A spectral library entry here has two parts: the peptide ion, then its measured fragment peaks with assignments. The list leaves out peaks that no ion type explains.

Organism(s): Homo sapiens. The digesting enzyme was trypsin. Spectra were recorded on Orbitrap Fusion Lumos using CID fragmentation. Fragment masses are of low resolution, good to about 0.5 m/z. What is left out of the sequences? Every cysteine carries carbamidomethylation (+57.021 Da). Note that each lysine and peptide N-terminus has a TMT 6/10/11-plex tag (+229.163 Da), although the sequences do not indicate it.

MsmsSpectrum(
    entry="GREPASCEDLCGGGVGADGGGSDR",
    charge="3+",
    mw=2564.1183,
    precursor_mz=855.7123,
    peak_list={1335.58: (7, "y(15) iso1"), 1334.62: (31, "y(15)"), 1231.62: (5, "b(9)"), 1222.44: (5, "y(14) iso1"), 1221.51: (8, "y(14)"), 1196.15: (32, "b(23)^2"), 1061.52: (20, "y(13)"), 1009.56: (100, "b(18)^2"), 1004.41: (7, "y(12)"), 947.41: (5, "y(11)"), 916.54: (8, "b(16)^2"), 888.08: (23, "b(15)^2"), 838.50: (30, "b(14)^2"), 809.96: (16, "b(13)^2"), 792.44: (8, "y(9) iso1"), 791.40: (30, "y(9)"), 752.93: (9, "b(11)^2"), 740.57: (16, "b(5)"), 722.51: (18, "b(5)-H2O"), 672.84: (11, "b(10)^2"), 663.35: (6, "y(7)"), 616.55: (87, "b(9)^2"), 549.24: (5, "y(6) iso1"), 548.31: (45, "y(6)")}
)
Posterior probability: 0.99

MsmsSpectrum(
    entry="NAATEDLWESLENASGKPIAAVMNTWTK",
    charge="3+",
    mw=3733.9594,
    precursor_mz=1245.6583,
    peak_list={1588.72: (8, "b(12)"), 1510.60: (12, "y(23)^2"), 1461.79: (60, "y(11) iso1"), 1460.78: (58, "y(11)"), 1429.63: (6, "b(23)^2"), 1396.57: (13, "y(21)^2"), 1364.20: (15, "b(22)^2"), 1303.29: (15, "y(20)^2"), 1260.67: (10, "b(9) iso1"), 1259.61: (13, "b(9)"), 1179.65: (9, "y(8)"), 1138.36: (100, "b(17)^2"), 1108.69: (11, "y(7)"), 1010.53: (9, "y(6) iso1"), 1009.58: (22, "y(6)"), 981.86: (14, "y(14)^2"), 945.58: (8, "b(7) iso1"), 944.46: (20, "b(7)"), 938.33: (12, "y(13)^2"), 832.55: (17, "b(6) iso1"), 831.47: (48, "b(6)"), 716.48: (7, "b(5)"), 477.40: (7, "y(2)")}
)
Posterior probability: 0.99

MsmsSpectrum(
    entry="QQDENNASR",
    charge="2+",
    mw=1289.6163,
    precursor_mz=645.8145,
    peak_list={1117.56: (3, "b(8) iso1"), 1116.55: (15, "b(8)"), 1098.62: (4, "b(8)-H2O"), 1030.51: (2, "b(7) iso1"), 1029.54: (14, "b(7)"), 958.51: (10, "b(6)"), 934.47: (2, "y(8) iso1"), 933.47: (18, "y(8)"), 916.46: (4, "y(8)-NH3"), 915.48: (3, "y(8)-H2O"), 844.49: (8, "b(5)"), 805.42: (9, "y(7)"), 787.41: (3, "y(7)-H2O"), 730.43: (19, "b(4)"), 691.44: (5, "y(6) iso1"), 690.40: (90, "y(6)"), 672.44: (7, "y(6)-H2O"), 637.21: (98, "p-H2O^2"), 602.34: (4, "b(3) iso1"), 601.45: (100, "b(3)"), 561.43: (22, "y(5)"), 544.29: (3, "y(5)-NH3"), 486.36: (9, "b(2)"), 447.40: (3, "y(4)"), 430.33: (2, "y(4)-NH3"), 358.27: (12, "b(1)"), 330.29: (4, "a(1)")}
)
Posterior probability: 0.99